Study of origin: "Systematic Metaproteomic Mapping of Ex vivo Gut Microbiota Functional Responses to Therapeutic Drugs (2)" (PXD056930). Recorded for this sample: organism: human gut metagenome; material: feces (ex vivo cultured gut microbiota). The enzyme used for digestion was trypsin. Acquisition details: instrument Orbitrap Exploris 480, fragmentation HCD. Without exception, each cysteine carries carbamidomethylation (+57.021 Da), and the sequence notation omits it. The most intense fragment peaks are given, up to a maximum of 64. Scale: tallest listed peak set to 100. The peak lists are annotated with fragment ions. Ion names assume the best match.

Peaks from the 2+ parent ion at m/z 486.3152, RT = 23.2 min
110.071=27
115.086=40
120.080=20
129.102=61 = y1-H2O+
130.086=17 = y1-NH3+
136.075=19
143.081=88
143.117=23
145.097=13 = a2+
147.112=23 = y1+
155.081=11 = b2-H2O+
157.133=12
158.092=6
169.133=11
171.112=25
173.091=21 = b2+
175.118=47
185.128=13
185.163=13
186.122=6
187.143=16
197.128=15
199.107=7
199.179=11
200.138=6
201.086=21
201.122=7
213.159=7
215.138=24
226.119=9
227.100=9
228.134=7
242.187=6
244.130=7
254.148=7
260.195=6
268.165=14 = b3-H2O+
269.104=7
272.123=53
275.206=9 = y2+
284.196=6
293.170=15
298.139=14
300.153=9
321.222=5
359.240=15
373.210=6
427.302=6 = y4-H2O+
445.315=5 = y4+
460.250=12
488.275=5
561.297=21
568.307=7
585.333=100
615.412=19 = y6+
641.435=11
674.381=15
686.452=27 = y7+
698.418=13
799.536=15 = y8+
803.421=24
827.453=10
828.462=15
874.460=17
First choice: ATLAGLGLKK - almost certain, 99%
Intensity explained: 21%
Looks chimeric with: AAEIPEAIR [z=2] - 143.08 = b2+, 175.12 = y1+, 272.12 = b3+, 359.24 = y3+, 585.33 = y5+, 698.42 = y6+, 827.45 = y7+